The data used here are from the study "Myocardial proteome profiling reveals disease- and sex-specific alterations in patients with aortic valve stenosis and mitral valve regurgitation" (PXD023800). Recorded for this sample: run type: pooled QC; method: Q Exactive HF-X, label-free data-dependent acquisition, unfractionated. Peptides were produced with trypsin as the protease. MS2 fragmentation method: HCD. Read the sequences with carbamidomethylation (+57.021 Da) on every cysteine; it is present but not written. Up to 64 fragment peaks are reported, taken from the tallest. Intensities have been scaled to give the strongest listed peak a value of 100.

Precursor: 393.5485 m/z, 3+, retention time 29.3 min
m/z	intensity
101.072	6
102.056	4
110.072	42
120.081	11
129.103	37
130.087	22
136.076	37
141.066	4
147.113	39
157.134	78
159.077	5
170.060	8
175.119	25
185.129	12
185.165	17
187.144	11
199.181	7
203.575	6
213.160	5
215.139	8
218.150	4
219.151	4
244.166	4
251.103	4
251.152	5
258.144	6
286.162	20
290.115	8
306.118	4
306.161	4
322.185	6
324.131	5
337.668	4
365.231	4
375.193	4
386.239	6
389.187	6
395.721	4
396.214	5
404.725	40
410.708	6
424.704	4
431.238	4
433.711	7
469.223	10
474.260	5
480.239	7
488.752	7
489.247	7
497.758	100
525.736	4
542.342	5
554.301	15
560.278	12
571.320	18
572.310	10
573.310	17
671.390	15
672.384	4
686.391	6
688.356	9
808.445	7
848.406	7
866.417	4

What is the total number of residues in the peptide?
It has 11 residues.

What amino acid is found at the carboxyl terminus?
The residue is lysine (K).

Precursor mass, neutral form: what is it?
1177.624 Da, obtained as 3 × (m/z − 1.00728).

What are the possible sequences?
AIGEHERPAAK
Est. probability: 0.99

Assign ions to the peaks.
{"y1": 147.113, "y2": 218.150, "y4": 386.239, "y5": 542.342, "y6": 671.390, "y7": 808.445, "y7++": 404.725, "y9++": 497.758, "y10++": 554.301, "b2": 185.129, "y1-H2O": 129.103, "y1-NH3": 130.087, "y7-H2O++": 395.721, "y7-NH3++": 396.214, "y9-H2O++": 488.752, "y9-NH3++": 489.247, "a2": 157.134, "internal-GEH": 324.131, "E immonium": 102.056, "H immonium": 110.072}

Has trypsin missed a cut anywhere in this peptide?
The peptide contains none.

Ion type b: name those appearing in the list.
b2.